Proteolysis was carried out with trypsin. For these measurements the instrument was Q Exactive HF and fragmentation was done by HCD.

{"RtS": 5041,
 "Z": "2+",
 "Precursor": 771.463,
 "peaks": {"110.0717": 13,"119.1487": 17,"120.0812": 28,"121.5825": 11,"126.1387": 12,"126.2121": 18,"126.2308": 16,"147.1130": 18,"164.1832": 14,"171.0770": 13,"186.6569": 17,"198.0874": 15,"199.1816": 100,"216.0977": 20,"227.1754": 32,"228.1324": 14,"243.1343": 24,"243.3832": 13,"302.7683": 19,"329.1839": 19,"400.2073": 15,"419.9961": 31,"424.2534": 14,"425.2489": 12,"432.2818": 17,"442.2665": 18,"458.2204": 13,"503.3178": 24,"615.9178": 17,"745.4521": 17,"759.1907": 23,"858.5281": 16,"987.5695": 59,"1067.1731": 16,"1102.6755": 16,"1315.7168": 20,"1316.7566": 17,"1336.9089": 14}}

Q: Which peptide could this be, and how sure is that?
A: IINTLELLEALATK
Probability: 0.99
Close rivals: none close

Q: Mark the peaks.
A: {"y1": 147.1130, "y4": 432.2818, "y5": 503.3178, "y7": 745.4521, "y8": 858.5281, "y9": 987.5695, "b2": 227.1754, "b4": 442.2665, "b4-H2O": 424.2534, "a2": 199.1816, "internal-INT": 329.1839}

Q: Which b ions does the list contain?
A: b2 and b4.

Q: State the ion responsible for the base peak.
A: The signal at m/z 199.1816 corresponds to a2, namely the first 2 residues (II), charge 1+, minus CO.

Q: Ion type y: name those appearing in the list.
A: y1, y4, y5, y7, y8 and y9.

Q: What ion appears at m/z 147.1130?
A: m/z 147.1130: y1, the last residue (K), charge 1+.